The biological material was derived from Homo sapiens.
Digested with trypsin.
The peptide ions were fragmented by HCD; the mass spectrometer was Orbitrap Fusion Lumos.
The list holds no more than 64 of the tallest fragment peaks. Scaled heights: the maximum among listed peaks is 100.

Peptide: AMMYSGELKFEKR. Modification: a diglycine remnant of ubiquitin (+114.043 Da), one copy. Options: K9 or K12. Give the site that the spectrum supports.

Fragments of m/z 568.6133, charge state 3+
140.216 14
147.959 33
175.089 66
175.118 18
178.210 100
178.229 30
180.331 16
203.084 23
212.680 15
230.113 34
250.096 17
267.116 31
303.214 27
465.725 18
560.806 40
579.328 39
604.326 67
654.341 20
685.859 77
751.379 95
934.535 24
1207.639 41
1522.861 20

On the basis of y2 at 303.214 and y4 at 579.328, the site that fits is K9, not K12. Result: site K9, AMMYSGELK(gg)FEKR.

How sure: 99%
Marked peaks:
mz,ion
175.089,a2
175.118,y1
203.084,b2
303.214,y2
560.806,y8²⁺
579.328,y4
604.326,y9²⁺
685.859,y10²⁺
751.379,y11²⁺
934.535,y6
1207.639,y9